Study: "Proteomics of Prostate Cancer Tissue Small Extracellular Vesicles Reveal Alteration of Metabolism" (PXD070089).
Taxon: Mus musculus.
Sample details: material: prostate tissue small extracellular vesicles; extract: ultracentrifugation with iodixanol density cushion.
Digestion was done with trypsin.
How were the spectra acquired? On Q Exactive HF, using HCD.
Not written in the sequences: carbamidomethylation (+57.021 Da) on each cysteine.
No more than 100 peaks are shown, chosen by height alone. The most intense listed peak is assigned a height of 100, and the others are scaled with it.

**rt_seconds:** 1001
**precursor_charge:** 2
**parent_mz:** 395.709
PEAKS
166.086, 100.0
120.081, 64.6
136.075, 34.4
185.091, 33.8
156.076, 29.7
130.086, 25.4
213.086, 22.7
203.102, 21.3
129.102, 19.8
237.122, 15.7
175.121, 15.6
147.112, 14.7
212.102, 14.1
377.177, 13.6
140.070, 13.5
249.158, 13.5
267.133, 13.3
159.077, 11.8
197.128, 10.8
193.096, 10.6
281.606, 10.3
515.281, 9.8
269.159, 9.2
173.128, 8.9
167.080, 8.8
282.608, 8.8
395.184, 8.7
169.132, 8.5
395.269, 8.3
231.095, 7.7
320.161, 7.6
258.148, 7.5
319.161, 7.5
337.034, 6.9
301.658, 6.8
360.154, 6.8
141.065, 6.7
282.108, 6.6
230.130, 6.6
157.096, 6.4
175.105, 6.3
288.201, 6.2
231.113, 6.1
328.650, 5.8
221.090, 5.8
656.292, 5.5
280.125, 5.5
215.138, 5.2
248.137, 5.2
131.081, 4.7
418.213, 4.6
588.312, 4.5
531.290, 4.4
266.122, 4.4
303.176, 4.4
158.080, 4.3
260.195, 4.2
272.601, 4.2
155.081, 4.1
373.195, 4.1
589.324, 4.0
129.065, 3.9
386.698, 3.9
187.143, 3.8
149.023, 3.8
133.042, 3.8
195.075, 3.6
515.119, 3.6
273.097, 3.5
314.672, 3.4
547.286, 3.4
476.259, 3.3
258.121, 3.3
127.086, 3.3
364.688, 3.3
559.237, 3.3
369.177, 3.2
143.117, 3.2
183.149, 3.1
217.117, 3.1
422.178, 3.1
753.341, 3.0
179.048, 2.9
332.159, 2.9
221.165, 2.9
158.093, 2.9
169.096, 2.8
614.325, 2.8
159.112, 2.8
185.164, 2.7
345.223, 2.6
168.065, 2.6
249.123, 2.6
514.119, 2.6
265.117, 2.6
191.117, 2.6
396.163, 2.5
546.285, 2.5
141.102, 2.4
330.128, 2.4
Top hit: TTGYVIH, fairly high, 85%
Mods: none
Chemical formula: C36H55N9O11
Calculated monoisotopic mass: 789.4021 Da
Matched intensity: 17%
Cleavages seen: 4 of 6
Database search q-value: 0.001
Protein's organism: Mus musculus
Peptide ends: one end was not made by the enzyme
Order taken from the database: Y4-V5
Peak annotations: immonium Y = 136.08, b2-18 = 185.09, y1 = 156.08, b2 = 203.10, y2 = 269.16, a2 = 175.11, y5 = 588.31, y4 = 531.29, precursor-18^2 = 386.70